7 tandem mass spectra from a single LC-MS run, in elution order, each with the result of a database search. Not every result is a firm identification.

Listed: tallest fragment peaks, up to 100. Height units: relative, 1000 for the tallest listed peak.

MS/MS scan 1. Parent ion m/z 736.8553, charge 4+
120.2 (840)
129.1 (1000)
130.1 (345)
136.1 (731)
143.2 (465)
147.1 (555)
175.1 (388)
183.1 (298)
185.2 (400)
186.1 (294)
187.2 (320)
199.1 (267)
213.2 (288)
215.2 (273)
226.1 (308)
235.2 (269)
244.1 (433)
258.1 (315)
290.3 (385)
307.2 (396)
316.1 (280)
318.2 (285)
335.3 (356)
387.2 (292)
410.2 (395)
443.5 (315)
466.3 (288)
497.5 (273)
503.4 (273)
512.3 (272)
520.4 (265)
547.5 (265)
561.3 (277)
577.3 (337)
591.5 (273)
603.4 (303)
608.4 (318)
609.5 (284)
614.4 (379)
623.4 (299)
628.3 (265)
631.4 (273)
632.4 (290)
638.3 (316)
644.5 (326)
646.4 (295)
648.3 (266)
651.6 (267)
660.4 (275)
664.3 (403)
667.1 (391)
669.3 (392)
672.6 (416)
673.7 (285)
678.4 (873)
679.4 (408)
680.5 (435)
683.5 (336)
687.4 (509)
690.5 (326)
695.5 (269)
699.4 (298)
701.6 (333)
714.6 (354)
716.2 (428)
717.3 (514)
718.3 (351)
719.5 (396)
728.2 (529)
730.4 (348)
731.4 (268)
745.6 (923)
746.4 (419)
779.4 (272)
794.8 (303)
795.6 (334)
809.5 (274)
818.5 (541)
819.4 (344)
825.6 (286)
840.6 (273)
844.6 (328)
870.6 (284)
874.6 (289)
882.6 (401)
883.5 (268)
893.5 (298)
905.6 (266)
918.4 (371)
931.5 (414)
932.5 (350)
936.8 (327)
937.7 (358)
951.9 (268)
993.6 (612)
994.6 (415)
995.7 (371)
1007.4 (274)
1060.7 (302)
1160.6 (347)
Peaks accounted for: {"y1": 147.1, "y3": 335.3, "y5": 577.3, "y6": 678.4, "y7": 825.6, "y8": 882.6, "y12++": 664.3, "y16++": 893.5, "y18++": 1007.4, "b2": 318.2, "b4": 561.3, "b6": 818.5, "b7": 931.5, "b7++": 466.3, "b13++": 809.5, "b16++": 951.9, "b18++": 1060.7, "y1-H2O": 129.1, "y6-H2O": 660.4, "a1": 143.2, "a2": 290.3, "immonium F": 120.2, "y6 M+1": 679.4, "b6 M+1": 819.4, "y8 M+1": 883.5}
Best hit: (+57.02)-LFKDEQILDDNKTLGDC(+57.02)GFTNQTSK - 0.65
Measured neutral mass: 2943.392 Da

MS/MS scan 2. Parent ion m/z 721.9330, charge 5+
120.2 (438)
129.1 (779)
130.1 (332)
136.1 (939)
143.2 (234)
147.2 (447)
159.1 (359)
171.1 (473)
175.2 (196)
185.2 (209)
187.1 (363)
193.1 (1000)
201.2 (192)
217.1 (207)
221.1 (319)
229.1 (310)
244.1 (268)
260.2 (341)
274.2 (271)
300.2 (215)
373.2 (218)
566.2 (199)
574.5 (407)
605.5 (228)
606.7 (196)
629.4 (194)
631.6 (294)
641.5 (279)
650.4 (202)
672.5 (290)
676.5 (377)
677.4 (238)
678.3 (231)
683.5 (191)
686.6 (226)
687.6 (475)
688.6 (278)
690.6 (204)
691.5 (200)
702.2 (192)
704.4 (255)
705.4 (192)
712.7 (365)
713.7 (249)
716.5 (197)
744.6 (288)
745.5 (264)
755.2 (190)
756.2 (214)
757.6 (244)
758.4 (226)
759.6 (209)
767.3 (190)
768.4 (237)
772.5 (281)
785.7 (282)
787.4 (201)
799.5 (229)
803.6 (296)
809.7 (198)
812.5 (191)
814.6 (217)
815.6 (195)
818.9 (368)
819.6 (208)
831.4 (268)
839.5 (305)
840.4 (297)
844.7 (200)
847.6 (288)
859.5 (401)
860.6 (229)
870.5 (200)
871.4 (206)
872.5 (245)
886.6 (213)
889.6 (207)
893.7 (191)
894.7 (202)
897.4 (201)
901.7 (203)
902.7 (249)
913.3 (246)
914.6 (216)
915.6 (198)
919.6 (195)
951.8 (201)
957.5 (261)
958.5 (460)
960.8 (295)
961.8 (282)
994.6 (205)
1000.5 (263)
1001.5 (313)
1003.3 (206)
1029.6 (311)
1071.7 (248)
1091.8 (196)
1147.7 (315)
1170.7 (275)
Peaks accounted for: {"y1": 147.2, "y2": 260.2, "y5": 605.5, "y6": 676.5, "y7": 839.5, "y10": 1147.7, "y10++": 574.5, "y14++": 809.7, "y27+++": 1029.6, "b2": 221.1, "b15++": 844.7, "b18++": 994.6, "y1-H2O": 129.1, "a2": 193.1, "immonium F": 120.2, "immonium Y": 136.1}
Best hit: GYIDASEDGFKKFNDDGQELIDGNHYASEEIK with an M+1 precursor - 0.98
Elemental formula: C157H230N40O58 | Measured neutral mass: 3604.629 Da (M+1 peak)

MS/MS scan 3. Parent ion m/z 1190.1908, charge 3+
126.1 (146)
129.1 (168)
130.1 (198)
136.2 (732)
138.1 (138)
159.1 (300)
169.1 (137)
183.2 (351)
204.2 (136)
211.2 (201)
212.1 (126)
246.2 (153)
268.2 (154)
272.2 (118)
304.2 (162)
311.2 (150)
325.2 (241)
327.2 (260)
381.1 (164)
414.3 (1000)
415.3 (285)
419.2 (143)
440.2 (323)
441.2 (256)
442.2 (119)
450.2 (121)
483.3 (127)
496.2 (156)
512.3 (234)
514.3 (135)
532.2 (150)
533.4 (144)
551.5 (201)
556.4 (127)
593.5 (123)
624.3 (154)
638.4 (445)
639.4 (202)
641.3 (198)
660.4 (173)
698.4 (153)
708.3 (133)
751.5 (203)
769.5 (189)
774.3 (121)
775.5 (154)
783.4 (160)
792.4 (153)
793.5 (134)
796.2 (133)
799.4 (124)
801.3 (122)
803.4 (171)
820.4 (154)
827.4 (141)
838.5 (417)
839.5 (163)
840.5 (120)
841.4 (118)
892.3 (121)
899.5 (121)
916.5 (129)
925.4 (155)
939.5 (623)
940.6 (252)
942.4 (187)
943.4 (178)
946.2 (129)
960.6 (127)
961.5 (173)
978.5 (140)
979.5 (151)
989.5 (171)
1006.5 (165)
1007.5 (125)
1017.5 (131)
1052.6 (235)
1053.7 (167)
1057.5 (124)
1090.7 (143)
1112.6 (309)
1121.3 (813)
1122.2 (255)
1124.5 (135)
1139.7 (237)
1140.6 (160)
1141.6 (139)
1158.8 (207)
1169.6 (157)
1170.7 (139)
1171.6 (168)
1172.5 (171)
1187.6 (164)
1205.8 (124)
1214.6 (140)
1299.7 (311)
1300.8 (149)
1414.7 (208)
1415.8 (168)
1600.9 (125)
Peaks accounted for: {"y2": 246.2, "y4": 414.3, "y5": 551.5, "y6": 638.4, "y7": 751.5, "y8": 838.5, "y9": 939.5, "y10": 1052.6, "y11": 1139.7, "y12": 1299.7, "y13": 1414.7, "y14": 1600.9, "y20++": 1121.3, "b4": 419.2, "b5": 532.2, "y1-H2O": 129.1, "y1-NH3": 130.1, "b3-H2O": 304.2, "b5-H2O": 514.3, "b8-NH3": 801.3, "b10-NH3": 1124.5, "immonium Y": 136.2, "y4 M+1": 415.3, "y6 M+1": 639.4, "y8 M+1": 839.5, "y9 M+1": 940.6, "y10 M+1": 1053.7, "y11 M+1": 1140.6, "y12 M+1": 1300.8, "y13 M+1": 1415.8}
Best hit: ASYPINDGYC(+57.02)WPNDNAEWDC(+57.02)SLTSISHPAVK with an M+1 precursor - 0.95
Elemental formula: C156H223N41O52S2 | Measured neutral mass: 3567.551 Da (M+1 peak)

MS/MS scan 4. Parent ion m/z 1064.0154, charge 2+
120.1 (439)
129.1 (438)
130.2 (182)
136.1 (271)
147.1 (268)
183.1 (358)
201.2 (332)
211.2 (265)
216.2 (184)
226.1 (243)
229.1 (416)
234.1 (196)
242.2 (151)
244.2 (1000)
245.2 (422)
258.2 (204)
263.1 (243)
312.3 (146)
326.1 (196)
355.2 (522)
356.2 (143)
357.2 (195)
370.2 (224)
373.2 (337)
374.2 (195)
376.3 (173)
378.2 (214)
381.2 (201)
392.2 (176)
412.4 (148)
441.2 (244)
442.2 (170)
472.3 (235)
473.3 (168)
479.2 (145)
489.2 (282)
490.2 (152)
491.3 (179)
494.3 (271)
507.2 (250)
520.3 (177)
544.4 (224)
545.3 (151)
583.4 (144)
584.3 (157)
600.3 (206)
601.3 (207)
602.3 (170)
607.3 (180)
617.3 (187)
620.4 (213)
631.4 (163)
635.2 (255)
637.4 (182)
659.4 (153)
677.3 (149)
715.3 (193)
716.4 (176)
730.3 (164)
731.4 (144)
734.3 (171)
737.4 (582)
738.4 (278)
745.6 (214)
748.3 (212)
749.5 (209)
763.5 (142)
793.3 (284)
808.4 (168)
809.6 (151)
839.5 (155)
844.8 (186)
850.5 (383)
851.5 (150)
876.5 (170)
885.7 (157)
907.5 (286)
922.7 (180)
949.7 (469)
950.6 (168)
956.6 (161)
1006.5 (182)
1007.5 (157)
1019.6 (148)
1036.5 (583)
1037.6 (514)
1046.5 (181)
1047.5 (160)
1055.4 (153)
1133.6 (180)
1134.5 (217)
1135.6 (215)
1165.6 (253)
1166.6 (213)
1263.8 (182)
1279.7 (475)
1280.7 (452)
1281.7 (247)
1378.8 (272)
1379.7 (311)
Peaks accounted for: {"y1": 147.1, "y2": 244.2, "y3": 373.2, "y4": 472.3, "y5": 600.3, "y6": 737.4, "y7": 850.5, "y8": 1036.5, "y9": 1165.6, "y10": 1279.7, "y11": 1378.8, "y15++": 949.7, "b2": 229.1, "b3": 376.3, "b4": 491.3, "b5": 620.4, "b6": 748.3, "y1-H2O": 129.1, "y3-H2O": 355.2, "b2-H2O": 211.2, "b6-H2O": 730.3, "a2": 201.2, "y9++ or y5-NH3": 583.4, "immonium F": 120.1, "y6 M+1": 738.4, "y7 M+1": 851.5, "y9 M+1": 1166.6, "y10 M+1": 1280.7}
Best hit: IDFDEQVNEWLHQVEPK with an M+1 precursor - 0.95
Elemental formula: C96H140N24O31 | Measured neutral mass: 2126.016 Da (M+1 peak)

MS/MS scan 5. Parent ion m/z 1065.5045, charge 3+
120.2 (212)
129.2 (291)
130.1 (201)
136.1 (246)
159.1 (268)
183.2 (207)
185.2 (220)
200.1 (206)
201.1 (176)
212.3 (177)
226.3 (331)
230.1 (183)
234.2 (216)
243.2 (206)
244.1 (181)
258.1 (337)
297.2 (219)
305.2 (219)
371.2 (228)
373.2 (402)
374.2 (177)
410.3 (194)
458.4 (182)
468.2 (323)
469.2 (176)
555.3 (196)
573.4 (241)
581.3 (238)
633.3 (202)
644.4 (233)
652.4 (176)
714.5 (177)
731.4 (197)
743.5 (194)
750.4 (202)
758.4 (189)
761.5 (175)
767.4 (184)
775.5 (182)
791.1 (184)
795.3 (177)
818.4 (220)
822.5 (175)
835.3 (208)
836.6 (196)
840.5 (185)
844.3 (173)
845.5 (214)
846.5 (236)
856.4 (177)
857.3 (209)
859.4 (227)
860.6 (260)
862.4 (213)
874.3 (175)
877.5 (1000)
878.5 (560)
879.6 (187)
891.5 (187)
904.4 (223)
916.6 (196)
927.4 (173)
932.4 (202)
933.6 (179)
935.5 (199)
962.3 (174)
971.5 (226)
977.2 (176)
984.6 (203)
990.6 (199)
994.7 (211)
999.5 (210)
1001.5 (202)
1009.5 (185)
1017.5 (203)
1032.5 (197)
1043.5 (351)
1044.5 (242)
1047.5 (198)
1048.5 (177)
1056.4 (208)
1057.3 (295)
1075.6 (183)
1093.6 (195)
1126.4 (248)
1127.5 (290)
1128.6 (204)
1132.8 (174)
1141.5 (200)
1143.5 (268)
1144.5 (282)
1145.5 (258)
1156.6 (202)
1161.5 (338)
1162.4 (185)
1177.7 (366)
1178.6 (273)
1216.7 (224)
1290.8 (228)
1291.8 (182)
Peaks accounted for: {"y2": 234.2, "y3": 305.2, "y4": 468.2, "y5": 581.3, "y6": 652.4, "y8": 877.5, "y10": 1177.7, "y11": 1290.8, "y18++": 1017.5, "b2": 200.1, "b7": 818.4, "b8": 932.4, "b10": 1161.5, "y1-H2O": 129.2, "b9-NH3": 1043.5, "b10-H2O": 1143.5, "b10-NH3": 1144.5, "a9": 1032.5, "a8 or y16++": 904.4, "immonium Y": 136.1, "immonium W": 159.1, "y8 M+1": 878.5, "b9-NH3 M+1": 1044.5, "b10-NH3 M+1": 1145.5, "b10 M+1": 1162.4, "y10 M+1": 1178.6, "y11 M+1": 1291.8}
Best hit: QAIDDDC(+57.02)NQTPQM(+15.99)LSGLLNWPQALYASK with an M+1 precursor - 0.98
Elemental formula: C137H213N37O47S2 | Measured neutral mass: 3193.492 Da (M+1 peak)

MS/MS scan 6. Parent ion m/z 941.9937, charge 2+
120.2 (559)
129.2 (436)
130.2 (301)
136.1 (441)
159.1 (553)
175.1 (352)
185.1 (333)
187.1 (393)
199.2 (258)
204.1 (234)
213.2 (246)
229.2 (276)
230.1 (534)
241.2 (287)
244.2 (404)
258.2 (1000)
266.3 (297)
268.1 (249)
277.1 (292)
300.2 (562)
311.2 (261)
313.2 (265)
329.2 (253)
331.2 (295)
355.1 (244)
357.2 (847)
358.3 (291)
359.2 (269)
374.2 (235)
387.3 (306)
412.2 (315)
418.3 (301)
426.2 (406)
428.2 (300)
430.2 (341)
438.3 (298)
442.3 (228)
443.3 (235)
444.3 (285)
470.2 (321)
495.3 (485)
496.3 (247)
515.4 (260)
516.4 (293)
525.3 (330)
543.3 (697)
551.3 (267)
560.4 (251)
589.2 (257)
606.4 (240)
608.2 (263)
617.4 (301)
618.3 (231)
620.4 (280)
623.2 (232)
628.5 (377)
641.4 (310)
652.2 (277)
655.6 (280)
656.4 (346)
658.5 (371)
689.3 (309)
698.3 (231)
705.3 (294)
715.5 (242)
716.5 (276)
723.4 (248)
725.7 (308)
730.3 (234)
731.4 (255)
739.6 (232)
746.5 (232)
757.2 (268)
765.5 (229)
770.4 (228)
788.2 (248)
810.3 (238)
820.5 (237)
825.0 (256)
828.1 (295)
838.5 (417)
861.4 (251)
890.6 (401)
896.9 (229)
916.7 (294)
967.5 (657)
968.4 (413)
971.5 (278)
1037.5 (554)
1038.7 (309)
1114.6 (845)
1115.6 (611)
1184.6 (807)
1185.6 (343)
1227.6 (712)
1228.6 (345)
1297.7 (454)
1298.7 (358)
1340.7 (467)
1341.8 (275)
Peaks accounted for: {"y3": 438.3, "y4": 551.3, "y5": 652.2, "y6": 838.5, "y7": 967.5, "y8": 1114.6, "y9": 1227.6, "y10": 1340.7, "b2": 187.1, "b3": 300.2, "b4": 387.3, "b5": 444.3, "b6": 543.3, "b7": 656.4, "b5-H2O": 426.2, "b6-H2O": 525.3, "a2": 159.1, "a6": 515.4, "immonium F": 120.2, "immonium Y": 136.1, "y7 M+1": 968.4, "y8 M+1": 1115.6, "y9 M+1": 1228.6, "y10 M+1": 1341.8}
Best hit: DAISGVILFEE(+57.02)TLYQK - 0.70
Measured neutral mass: 1881.973 Da

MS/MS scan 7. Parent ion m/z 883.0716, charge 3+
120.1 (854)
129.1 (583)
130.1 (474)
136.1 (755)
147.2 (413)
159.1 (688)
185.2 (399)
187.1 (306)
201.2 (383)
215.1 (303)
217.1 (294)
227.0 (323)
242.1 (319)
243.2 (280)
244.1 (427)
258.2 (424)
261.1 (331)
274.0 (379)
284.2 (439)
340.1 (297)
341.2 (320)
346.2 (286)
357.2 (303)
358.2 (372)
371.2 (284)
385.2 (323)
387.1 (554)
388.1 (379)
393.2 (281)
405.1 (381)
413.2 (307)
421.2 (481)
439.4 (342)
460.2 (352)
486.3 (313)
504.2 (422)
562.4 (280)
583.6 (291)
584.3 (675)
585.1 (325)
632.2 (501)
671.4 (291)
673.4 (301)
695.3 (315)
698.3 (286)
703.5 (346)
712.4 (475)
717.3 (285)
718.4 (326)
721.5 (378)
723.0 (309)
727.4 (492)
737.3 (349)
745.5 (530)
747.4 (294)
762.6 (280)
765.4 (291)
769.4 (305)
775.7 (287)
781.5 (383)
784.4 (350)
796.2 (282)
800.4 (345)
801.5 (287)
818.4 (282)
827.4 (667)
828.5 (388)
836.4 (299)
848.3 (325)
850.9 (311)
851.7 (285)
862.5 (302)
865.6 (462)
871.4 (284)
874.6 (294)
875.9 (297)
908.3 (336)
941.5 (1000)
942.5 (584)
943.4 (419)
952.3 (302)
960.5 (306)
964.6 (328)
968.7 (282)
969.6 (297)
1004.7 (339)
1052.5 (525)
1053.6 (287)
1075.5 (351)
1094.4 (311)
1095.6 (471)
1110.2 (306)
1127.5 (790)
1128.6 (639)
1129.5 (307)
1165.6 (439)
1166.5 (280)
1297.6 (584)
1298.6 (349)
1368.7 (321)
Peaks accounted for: {"y1": 147.2, "y2": 261.1, "y3": 421.2, "y4": 584.3, "y5": 712.4, "y6": 827.4, "y7": 941.5, "y8": 1127.5, "y10": 1297.6, "y11": 1368.7, "b3": 405.1, "b4": 504.2, "b5": 632.2, "b9": 1052.5, "b10": 1165.6, "b10++": 583.6, "a2": 217.1, "a6": 717.3, "immonium Y": 136.1, "immonium W": 159.1, "y4 M+1": 585.1, "y6 M+1": 828.5, "y7 M+1": 942.5, "b9 M+1": 1053.6, "y8 M+1": 1128.6, "b10 M+1": 1166.5, "y10 M+1": 1298.6}
Best hit: EDC(+57.02)VQIYSGLLAGLWNDQYC(+57.02)NK with an M+1 precursor - 0.99
Elemental formula: C115H172N30O38S2 | Measured neutral mass: 2646.193 Da (M+1 peak)

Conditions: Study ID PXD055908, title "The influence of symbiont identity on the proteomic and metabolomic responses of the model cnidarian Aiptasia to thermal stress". Sampled organism(s): Exaiptasia diaphana. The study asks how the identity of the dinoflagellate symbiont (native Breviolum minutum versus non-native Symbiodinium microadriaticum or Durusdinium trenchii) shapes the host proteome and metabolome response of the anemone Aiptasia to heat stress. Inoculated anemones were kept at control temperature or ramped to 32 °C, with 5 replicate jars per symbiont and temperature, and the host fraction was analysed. Sample conditions: material: host tissue fraction (symbionts removed). The proteins were cleaved with trypsin. The measurements used Orbitrap Fusion Lumos as the mass spectrometer and HCD for fragmentation. Fragment tolerance: 0.5 m/z.